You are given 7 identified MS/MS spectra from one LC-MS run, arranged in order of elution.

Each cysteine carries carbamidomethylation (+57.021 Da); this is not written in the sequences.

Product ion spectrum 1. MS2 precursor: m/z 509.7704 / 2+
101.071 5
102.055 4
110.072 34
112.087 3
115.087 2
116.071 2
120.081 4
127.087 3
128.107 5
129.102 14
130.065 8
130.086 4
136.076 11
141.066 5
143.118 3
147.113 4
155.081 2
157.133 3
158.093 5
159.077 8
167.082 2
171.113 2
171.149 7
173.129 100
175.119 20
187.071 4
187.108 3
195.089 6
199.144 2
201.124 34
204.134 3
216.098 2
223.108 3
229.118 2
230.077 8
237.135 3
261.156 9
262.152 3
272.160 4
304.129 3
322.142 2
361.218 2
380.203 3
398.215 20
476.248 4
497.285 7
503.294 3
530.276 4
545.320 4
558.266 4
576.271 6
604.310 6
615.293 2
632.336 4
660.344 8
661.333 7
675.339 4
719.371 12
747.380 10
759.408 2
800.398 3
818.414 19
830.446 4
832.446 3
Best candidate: LSAAM[+15.9949]APVSR
Posterior probability: 0.98
Alternatives: none found
Source protein: N-carbamoyl-L-amino-acid hydrolase (L490_2236, A0ABR4RG51)
Organism: Bordetella bronchiseptica
Residues whose order the peaks leave open: L1-S2, A4-P7
Fragment ions: 112.087 R-NH3 immonium, 141.066 internal SA-H2O, 158.093 y1-NH3+, 159.077 internal SA, 173.129 a2+, 175.119 y1+, 187.108 internal VS, 201.124 b2+, 262.152 y2+, 272.160 b3+, 361.218 y3+, 747.380 y7+, 800.398 y8-H2O+, 818.414 y8+

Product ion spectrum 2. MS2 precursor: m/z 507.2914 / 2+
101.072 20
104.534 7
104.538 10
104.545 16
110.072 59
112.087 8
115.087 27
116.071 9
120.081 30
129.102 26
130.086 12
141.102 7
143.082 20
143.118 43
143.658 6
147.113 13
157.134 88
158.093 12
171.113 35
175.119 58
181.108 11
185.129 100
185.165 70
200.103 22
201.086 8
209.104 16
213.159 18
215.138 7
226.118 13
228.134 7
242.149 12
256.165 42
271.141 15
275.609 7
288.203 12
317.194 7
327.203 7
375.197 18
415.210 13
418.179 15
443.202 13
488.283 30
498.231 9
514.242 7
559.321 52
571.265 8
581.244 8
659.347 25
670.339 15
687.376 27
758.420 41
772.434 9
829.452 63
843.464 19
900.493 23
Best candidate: LAAAQALAER
Posterior probability: 0.99
Alternatives: none found
Source protein: Large ribosomal subunit protein bL9 (rplI, Q7WL32)
Organism: Bordetella bronchiseptica
Residues whose order the peaks leave open: A8-E9
Fragment ions: 101.072 Q immonium, 112.087 R-NH3 immonium, 115.087 internal AA-CO, 143.082 internal AA, 157.134 a2+, 158.093 y1-NH3+, 175.119 y1+, 185.129 b2+, 200.103 internal AQ, 201.086 internal AE, 256.165 b3+, 271.141 internal AAQ, 327.203 b4+, 375.197 y3+, 488.283 y4+, 559.321 y5+, 687.376 y6+, 758.420 y7+, 829.452 y8+, 900.493 y9+

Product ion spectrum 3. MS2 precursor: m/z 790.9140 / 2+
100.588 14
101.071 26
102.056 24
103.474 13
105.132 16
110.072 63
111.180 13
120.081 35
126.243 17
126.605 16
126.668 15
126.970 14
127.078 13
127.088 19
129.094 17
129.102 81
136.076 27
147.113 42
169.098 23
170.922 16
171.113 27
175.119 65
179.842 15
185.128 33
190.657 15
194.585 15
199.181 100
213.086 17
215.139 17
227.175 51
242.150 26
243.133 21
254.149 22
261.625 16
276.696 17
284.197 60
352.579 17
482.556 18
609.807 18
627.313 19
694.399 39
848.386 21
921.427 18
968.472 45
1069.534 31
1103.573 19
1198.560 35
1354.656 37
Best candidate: ILGVETGGCPHTAIR
Posterior probability: 0.99
Alternatives: none found
Source protein: Urease accessory protein UreG (ureG, P0A4R7)
Organism: Bordetella bronchiseptica
Residues whose order the peaks leave open: E5-T6, G7-C9, P10-I14
Fragment ions: 102.056 E immonium, 110.072 H immonium, 175.119 y1+, 199.181 a2+, 227.175 b2+, 284.197 b3+, 694.399 y6+, 968.472 y9+, 1198.560 y11+, 1354.656 y13+

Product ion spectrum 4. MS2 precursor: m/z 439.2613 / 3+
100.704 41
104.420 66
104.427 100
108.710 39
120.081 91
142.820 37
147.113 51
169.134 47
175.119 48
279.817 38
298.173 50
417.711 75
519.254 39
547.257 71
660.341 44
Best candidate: FRDQIVPVTLK
Posterior probability: 0.90
Alternatives: none found
Source protein: Acetyl-CoA C-acyltransferase (L490_3211, A0ABR4R9I9)
Organism: Bordetella bronchiseptica
Residues whose order the peaks leave open: F1-Q4, V6-L10
Fragment ions: 120.081 F immonium, 147.113 y1+, 547.257 b4+, 660.341 b5+

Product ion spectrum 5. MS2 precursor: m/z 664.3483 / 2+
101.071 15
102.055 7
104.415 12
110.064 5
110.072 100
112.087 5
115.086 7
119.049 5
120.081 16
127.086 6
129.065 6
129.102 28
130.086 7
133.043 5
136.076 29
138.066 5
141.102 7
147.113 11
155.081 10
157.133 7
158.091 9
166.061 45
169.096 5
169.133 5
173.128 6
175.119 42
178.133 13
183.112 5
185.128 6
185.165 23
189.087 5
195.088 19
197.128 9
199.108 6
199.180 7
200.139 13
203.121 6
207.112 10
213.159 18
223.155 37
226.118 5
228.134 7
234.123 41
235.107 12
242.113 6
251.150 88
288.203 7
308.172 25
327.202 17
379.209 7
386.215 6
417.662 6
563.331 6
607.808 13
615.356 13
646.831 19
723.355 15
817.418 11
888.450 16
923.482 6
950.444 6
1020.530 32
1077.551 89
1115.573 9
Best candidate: LHGPSICAIGFR
Posterior probability: 0.99
Alternatives: none found
Source protein: 4-hydroxyphenylpyruvate dioxygenase (hppD, A0ABR4RI68)
Organism: Bordetella bronchiseptica
Residues whose order the peaks leave open: S5-I6, A8-I9, G10-F11
Fragment ions: 110.072 H immonium, 112.087 R-NH3 immonium, 120.081 F immonium, 127.086 internal GP-CO, 133.043 C(cam) immonium, 155.081 internal GP, 157.133 internal AI-CO, 158.091 y1-NH3+, 175.119 y1+, 185.128 internal AI, 195.088 internal HG, 223.155 a2+, 242.113 internal GPS, 251.150 b2+, 308.172 b3+, 379.209 y3+, 563.331 y5+, 607.808 y11++, 723.355 y6+, 923.482 y8+, 1020.530 y9+, 1077.551 y10+

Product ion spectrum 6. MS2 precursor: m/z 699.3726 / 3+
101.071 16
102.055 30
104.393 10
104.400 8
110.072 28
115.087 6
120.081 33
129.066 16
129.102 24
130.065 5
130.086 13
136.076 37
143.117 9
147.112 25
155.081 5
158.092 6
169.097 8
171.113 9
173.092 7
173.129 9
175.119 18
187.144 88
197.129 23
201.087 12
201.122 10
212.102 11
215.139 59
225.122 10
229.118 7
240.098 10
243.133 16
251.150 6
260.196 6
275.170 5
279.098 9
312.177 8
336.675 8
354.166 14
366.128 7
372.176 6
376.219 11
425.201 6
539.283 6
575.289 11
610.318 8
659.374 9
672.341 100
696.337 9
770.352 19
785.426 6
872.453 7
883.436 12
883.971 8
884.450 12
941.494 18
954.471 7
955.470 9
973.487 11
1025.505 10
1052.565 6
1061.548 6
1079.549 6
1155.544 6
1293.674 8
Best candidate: TLDGIDRPAIATSIPNQTGR
Posterior probability: 0.90
Alternatives: none found
Source protein: Phosphate acyltransferase (plsX, Q7WD19)
Organism: Bordetella bronchiseptica
Residues whose order the peaks leave open: T1-L2, G4-I10, N16-G19
Fragment ions: 101.071 Q immonium, 158.092 y1-NH3+, 175.119 y1+, 187.144 a2+, 197.129 b2-H2O+, 215.139 b2+, 336.675 y6++, 575.289 y5+, 672.341 y6+, 785.426 y7+, 872.453 y8+, 883.971 y17++, 941.494 y18++, 973.487 y9+, 1052.565 b10+, 1293.674 b13-H2O+
Likely co-fragmented peptide: ELEAALCAYTGAK [z=2] - 147.112 y1+, 243.133 b2+, 275.170 y3+, 372.176 b3+, 376.219 y4+, 539.283 y5+, 610.318 y6+, 770.352 y7+, 883.436 y8+, 954.471 y9+, 1025.505 y10+

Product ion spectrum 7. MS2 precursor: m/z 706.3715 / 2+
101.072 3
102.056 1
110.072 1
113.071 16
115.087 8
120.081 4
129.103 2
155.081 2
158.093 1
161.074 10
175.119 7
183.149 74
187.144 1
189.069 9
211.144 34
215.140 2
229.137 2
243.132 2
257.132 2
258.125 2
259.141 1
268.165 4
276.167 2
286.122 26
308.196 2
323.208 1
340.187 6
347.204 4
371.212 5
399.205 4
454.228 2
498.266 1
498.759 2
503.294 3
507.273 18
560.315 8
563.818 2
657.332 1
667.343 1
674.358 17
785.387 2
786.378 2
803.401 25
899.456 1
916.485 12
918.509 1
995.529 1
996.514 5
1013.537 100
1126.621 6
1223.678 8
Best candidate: GMPLPLENGGVATR
Posterior probability: 0.99
Alternatives: none found
Source protein: 3-beta hydroxysteroid dehydrogenase/isomerase family protein (L490_4997, A0ABR4RFC8)
Organism: Bordetella bronchiseptica
Residues whose order the peaks leave open: G1-M2, G10-V11
Fragment ions: 102.056 E immonium, 158.093 y1-NH3+, 161.074 a2+, 175.119 y1+, 183.149 internal PL-CO, 189.069 b2+, 211.144 internal PL, 215.140 internal LE-CO, 243.132 internal LE, 258.125 a3+, 259.141 y2-NH3+, 276.167 y2+, 286.122 b3+, 308.196 internal PLP, 340.187 internal PLE, 347.204 y3+, 371.212 a4+, 399.205 b4+, 454.228 internal PLEN, 498.266 y10-H2O++, 498.759 y10-NH3++, 503.294 y5+, 507.273 y10++, 560.315 y6+, 563.818 y11++, 657.332 y7-NH3+, 674.358 y7+, 785.387 y8-H2O+, 786.378 y8-NH3+, 803.401 y8+, 899.456 y9-NH3+, 916.485 y9+, 995.529 y10-H2O+, 996.514 y10-NH3+, 1013.537 y10+, 1126.621 y11+, 1223.678 y12+

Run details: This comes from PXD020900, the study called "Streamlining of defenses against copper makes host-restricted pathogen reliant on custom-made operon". Taxonomy: Bordetella bronchiseptica. Conditions of this sample: material: cells; medium: Stainer-Scholte medium. Proteins were subjected to digestion with trypsin. Note that the instrument was Q Exactive.